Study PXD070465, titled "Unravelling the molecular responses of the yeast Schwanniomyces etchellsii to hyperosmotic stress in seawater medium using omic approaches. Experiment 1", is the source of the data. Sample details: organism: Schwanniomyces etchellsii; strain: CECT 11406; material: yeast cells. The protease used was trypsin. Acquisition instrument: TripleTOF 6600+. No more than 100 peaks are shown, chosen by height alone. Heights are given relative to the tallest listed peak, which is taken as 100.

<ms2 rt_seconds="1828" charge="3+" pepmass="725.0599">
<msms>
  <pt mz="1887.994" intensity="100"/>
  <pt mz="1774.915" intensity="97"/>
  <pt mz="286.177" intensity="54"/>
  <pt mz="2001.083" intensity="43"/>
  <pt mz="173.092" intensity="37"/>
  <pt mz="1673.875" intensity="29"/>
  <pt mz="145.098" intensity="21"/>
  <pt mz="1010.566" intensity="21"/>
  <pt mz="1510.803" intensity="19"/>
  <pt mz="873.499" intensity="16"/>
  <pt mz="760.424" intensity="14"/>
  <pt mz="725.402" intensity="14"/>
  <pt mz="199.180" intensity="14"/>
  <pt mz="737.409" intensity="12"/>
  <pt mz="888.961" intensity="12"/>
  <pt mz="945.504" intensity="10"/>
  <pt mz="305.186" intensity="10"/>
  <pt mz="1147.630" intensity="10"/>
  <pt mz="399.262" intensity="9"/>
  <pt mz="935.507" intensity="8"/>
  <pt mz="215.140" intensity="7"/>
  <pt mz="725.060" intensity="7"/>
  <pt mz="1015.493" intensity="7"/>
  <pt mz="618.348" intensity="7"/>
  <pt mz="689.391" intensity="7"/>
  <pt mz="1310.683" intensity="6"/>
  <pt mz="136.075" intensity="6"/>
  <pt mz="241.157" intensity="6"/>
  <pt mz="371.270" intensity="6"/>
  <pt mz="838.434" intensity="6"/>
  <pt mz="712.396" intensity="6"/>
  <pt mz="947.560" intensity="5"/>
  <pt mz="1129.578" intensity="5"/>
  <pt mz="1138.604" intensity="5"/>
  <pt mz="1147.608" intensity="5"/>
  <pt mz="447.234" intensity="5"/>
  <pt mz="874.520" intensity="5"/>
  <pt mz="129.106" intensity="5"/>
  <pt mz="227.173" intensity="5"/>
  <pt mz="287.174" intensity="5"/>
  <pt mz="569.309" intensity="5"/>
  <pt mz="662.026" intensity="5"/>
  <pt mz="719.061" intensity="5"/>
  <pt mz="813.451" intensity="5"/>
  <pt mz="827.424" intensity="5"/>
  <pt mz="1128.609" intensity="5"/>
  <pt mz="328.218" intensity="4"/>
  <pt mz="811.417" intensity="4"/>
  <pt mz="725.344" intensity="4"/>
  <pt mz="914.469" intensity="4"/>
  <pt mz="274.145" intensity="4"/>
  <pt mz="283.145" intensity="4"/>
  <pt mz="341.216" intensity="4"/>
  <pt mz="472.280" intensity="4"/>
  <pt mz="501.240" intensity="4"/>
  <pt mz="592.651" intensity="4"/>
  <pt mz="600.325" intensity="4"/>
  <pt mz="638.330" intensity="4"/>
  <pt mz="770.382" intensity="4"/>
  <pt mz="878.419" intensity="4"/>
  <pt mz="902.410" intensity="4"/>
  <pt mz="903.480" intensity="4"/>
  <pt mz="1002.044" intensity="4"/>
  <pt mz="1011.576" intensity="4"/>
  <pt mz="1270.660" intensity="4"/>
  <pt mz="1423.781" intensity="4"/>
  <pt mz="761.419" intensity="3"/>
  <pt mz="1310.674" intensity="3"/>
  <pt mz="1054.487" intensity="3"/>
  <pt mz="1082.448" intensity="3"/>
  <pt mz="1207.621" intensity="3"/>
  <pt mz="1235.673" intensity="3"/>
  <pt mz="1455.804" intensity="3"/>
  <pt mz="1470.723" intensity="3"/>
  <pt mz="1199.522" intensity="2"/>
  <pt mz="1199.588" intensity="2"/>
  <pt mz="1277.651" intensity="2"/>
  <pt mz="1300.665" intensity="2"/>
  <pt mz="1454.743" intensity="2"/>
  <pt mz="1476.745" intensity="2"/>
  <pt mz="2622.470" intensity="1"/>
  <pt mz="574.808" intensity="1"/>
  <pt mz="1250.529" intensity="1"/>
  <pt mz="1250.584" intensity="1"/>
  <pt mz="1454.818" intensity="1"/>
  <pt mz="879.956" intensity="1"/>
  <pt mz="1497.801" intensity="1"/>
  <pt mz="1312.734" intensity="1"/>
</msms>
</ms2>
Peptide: TAIITYSLYHHIAALAESAK [confident]
Formula: C100H157N25O29
Calculated mass: 2172.1579 Da
Mass error: -0.0 ppm
Matched intensity: 69%
Bonds covered: 14 of 19
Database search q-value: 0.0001
Precursor neutral mass: 2172.158 Da
Stretches of unproven order: T1-A2, L15-E17, S18-K20
Peak identities: {"1887.994": "y17", "1774.915": "y16", "286.177": "b3", "2001.083": "y18", "173.092": "b2", "1673.875": "y15", "145.098": "a2", "1010.566": "y10", "1510.803": "y14", "873.499": "y9", "760.424": "y8", "305.186": "y3", "1147.630": "y11", "399.262": "b4", "935.507": "y17-H2O 2+", "215.140": "int(IT)", "725.060": "prec 3+", "618.348": "y6", "689.391": "y7", "1310.683": "y12", "136.075": "immonium Y", "712.396": "y13 2+", "287.174": "y3-H2O", "719.061": "prec-H2O 3+", "600.325": "y6-H2O", "1011.576": "y10 13C", "1423.781": "y13", "1300.665": "b11"}